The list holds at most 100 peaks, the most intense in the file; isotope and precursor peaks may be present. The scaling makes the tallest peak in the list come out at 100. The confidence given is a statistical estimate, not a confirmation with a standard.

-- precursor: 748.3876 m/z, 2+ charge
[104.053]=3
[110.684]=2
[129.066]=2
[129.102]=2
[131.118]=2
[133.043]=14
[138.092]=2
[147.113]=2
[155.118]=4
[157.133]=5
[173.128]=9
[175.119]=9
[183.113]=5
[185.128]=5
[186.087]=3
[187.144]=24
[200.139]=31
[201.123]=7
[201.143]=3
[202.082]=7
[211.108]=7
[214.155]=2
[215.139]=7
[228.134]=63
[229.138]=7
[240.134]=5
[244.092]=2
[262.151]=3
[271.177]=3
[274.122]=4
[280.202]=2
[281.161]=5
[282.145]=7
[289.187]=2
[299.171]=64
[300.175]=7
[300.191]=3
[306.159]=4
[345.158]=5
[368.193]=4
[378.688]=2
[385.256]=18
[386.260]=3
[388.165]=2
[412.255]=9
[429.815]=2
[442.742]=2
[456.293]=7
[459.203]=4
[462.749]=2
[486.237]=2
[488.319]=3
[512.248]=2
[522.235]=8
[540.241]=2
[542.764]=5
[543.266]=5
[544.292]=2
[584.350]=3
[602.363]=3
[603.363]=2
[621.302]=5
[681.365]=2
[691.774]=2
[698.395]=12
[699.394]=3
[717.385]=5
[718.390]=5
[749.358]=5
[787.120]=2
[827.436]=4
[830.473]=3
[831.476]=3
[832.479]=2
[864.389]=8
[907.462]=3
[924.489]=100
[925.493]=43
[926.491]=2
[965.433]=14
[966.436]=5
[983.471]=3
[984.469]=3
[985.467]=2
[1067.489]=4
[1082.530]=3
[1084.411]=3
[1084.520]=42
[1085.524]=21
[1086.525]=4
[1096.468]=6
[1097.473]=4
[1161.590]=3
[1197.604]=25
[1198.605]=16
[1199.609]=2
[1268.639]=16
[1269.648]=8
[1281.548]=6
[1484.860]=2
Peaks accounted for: 175.119 y(1), 385.256 y(3), 456.293 y(4), 584.350 y(5), 698.395 y(6), 827.436 y(7), 924.489 y(8), 462.749 y(8)++, 1084.520 y(9), 542.764 y(9)++, 1197.604 y(10), 1268.639 y(11), 228.134 b(2), 299.171 b(3), 412.255 b(4), 681.365 y(6)-NH3, 907.462 y(8)-NH3, 1067.489 y(9)-NH3, 211.108 b(2)-NH3, 281.161 b(3)-H2O, 282.145 b(3)-NH3, 200.139 a(2), 271.177 a(3), 157.133 int LA-CO, 185.128 int LA, 244.092 int EN, 274.122 int LC(cam), 345.158 int ALC(cam), 540.241 int PENQA, 133.043 Imm-C(cam), 201.143 a(2) isotope, 229.138 b(2) isotope, 300.175 b(3) isotope, 386.260 y(3) isotope, 543.266 y(9)++ isotope, 699.394 y(6) isotope, 925.493 y(8) isotope, 926.491 y(8) 2nd isotope, 1085.524 y(9) isotope, 1086.525 y(9) 2nd isotope, 1198.605 y(10) isotope, 1199.609 y(10) 2nd isotope, 1269.648 y(11) isotope
Best match: NLALC(cam)PENQAPLR
Confidence: 0.99
Precursor error: -0.4 ppm
Explained intensity: 72%
Bonds covered: 10 of 12
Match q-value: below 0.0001
Source protein: Junction plakoglobin a (jupa, A0A8C4IMN9)
Precursor neutral mass: 1494.761 Da
Order taken from the database: N1-L2, P11-L12
Likely co-fragmented peptide: TLGQMTDQVSEMR, 2+, precursor 748.35. Ions: 215.139 b(2), 306.159 y(2), 522.235 y(4), 621.302 y(5), 749.358 y(6), 864.389 y(7), 965.433 y(8), 1281.548 y(11)

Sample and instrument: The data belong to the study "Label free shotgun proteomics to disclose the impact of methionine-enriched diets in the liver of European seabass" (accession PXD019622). The sample under study is from Dicentrarchus labrax. Liver protein extracted in urea/thiourea/CHAPS, 2-D cleanup, SP3 preparation, Trypsin/LysC digestion; nanoLC on 50 cm C18 EASY-Spray column coupled to Q Exactive, positive DDA top-10 HCD; TOP3 precursor-intensity label-free quantification. The sample: material: liver; time: 85 days of feeding. The protease used was trypsin. Instrument for these spectra: Q Exactive.